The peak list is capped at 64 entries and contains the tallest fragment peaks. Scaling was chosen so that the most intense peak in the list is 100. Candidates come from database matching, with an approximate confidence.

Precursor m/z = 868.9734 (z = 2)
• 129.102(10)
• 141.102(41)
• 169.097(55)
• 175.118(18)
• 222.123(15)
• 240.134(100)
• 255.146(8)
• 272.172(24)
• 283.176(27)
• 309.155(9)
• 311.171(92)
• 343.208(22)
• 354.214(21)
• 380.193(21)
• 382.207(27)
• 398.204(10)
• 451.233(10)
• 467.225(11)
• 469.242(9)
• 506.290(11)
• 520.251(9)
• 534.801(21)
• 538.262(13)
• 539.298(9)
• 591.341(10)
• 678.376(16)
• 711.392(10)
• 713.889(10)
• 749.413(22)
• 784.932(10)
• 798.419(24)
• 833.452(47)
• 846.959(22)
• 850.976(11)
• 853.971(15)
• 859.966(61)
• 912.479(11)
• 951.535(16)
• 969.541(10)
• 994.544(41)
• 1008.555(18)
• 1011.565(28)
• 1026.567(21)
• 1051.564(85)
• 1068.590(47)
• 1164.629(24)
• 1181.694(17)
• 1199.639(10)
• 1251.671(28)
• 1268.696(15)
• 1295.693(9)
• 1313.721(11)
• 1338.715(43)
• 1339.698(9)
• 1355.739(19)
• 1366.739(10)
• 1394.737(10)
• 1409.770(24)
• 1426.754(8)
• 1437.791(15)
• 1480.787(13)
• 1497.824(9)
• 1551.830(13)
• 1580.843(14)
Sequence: APAAASSLGPVSTAGRAPR
Confidence: 99%
Could also be: nothing close
PTMs: none
Formula: C73H125N25O24
Theoretical neutral mass: 1735.9329 Da
Cleavages seen: 12 of 18
Fragment assignments:
a2	141.10
b2	169.10
y1	175.12
b3-H2O	222.12
b3	240.13
y2-NH3	255.15
y2	272.17
a4	283.18
b4	311.17
y3	343.21
a5	354.21
b5	382.21
internal PAAAS	398.20
b6-H2O	451.23
b6	469.24
y10++	506.29
y11++	534.80
b7-H2O	538.26
y5-NH3	539.30
y12++	591.34
y14++	678.38
y7-NH3	711.39
y15++	713.89
y16++	749.41
y17++	784.93
y8-NH3	798.42
y18++	833.45
p-H2O++	859.97
y10-NH3	994.54
y10	1011.57
y11-NH3	1051.56
y11	1068.59
y12-NH3	1164.63
y12	1181.69
y13-NH3	1251.67
y13	1268.70
y14-NH3	1338.72
y14	1355.74
a16	1366.74
b16	1394.74
y15-NH3	1409.77
y15	1426.75
y16-NH3	1480.79
y16	1497.82
y17-NH3	1551.83

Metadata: Sample conditions: run type: standard. Precursors were fragmented using HCD. The sample consists of synthetic peptides.